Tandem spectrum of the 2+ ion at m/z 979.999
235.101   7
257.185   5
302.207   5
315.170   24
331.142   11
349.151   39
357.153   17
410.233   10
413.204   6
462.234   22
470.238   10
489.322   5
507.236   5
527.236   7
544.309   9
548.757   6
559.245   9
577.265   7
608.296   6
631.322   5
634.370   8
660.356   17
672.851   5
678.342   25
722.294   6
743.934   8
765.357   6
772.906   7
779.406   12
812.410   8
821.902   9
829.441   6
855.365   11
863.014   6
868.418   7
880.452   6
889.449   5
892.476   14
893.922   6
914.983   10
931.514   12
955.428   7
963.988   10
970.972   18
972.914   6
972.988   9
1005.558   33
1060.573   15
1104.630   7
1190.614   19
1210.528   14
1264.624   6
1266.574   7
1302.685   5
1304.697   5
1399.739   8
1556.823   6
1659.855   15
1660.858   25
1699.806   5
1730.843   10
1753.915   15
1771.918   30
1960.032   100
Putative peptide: NSFIDYDVLLTSEFAPK 0.99
Modifications: none
Elemental formula: C91H135N19O29
Calculated monoisotopic mass: 1957.9673 Da
Intensity explained: 28%
Bond coverage: 8 of 16
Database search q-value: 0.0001
Taxon: Flavobacterium johnsoniae
Neutral mass: 1957.983 Da
Order not shown by the fragments: N1-F3, Y6-D7, S12-K17
Assignments: 678.342 [y6], 779.406 [y7], 892.476 [y8], 1005.558 [y9], 1104.630 [y10], 349.151 [b3], 462.234 [b4], 577.265 [b5], 855.365 [b7], 544.309 [y10-NH3++], 331.142 [b3-H2O], 559.245 [b5-H2O], 1264.624 [b11-NH3], 970.972 [precursor-H2O++]

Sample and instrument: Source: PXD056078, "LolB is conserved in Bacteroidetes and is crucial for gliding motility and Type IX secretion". The sample originates from Flavobacterium johnsoniae. The proteins underwent trypsin digestion. Run on timsTOF Pro.